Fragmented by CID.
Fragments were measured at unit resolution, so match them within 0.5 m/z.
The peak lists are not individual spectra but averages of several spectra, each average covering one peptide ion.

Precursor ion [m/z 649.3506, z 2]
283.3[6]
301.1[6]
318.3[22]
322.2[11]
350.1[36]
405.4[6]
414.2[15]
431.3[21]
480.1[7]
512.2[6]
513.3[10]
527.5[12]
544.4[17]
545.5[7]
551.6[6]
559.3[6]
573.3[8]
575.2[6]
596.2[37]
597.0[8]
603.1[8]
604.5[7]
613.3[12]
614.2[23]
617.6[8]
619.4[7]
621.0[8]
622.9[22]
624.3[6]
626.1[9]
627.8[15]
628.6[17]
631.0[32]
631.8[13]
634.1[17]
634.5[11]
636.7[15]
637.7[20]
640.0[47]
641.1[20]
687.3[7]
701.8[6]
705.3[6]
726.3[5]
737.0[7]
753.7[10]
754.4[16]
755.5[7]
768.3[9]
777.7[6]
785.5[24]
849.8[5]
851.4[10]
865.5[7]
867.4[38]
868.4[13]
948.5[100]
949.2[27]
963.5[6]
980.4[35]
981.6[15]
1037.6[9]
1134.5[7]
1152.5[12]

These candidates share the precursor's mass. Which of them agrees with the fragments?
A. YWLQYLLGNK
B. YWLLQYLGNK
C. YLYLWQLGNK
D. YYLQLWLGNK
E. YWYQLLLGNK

YWYQLLLGNK (E).

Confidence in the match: confident, 99%
Fragment assignments: 948.5 (y8+); 640.0 (precursor-H2O++); 867.4 (b6+); 350.1 (b2+); 980.4 (b7+); 785.5 (y7+); 318.3 (y3+); 431.3 (y4+); 544.4 (y5+); 754.4 (b5+); 414.2 (y4-NH3+); 981.6 (b7+ isotope); 868.4 (b6+ isotope); 613.3 (a4+); 322.2 (a2+); 513.3 (b3+); 1037.6 (b8+); 545.5 (y5+ isotope); 755.5 (b5+ isotope); 301.1 (y3-NH3+); 963.5 (b7-NH3+); 624.3 (b4-NH3+); 726.3 (a5+)